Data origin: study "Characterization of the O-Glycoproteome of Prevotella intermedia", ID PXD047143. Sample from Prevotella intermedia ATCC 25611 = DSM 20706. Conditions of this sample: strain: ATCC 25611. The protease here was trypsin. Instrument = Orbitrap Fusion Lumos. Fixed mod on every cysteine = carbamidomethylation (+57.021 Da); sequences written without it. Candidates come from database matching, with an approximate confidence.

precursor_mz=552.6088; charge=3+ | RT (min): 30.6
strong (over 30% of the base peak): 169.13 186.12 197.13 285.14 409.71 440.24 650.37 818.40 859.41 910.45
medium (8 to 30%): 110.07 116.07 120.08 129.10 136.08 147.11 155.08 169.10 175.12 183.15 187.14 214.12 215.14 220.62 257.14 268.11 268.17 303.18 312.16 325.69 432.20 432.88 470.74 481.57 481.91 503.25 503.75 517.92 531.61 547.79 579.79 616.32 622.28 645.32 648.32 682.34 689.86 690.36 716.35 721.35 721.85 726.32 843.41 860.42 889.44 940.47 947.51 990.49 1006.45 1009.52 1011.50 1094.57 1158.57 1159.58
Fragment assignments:
* 175.12 = y1
* 303.18 = y2
* 440.24 = y3
* 220.62 = y3++
* 650.37 = y5
* 325.69 = y5++
* 940.47 = y7
* 470.74 = y7++
* 1011.50 = y8
* 1158.57 = y9
* 579.79 = y9++
* 648.32 = y10++
* 721.85 = y11++
* 481.57 = y11+++
* 214.12 = b2
* 645.32 = b5
* 716.35 = b6
* 859.41 = b7
* 1006.45 = b8
* 947.51 = y8-CH4SO
* 1094.57 = y9-CH4SO
* 547.79 = y9-CH4SO++
* 616.32 = y10-CH4SO++
* 689.86 = y11-CH4SO++
* 186.12 = a2
* 432.20 = int(FHF)
* 110.07 = Imm-H
* 120.08 = Imm-F
* 481.91 = y11+++ isotope
* 690.36 = y11-CH4SO++ isotope
* 1159.58 = y9 isotope
Leading candidate: NVFHFAE[+14.0157]M[+15.9949]PLHQR
Estimated confidence: 90%
Other candidates: n/a
Calculated monoisotopic mass: 1654.8038 Da; Share of listed intensity explained: 49%; Bonds covered: 10 of 12; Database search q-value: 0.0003; Order not fixed by the main ion series: N1-V2, P9-L10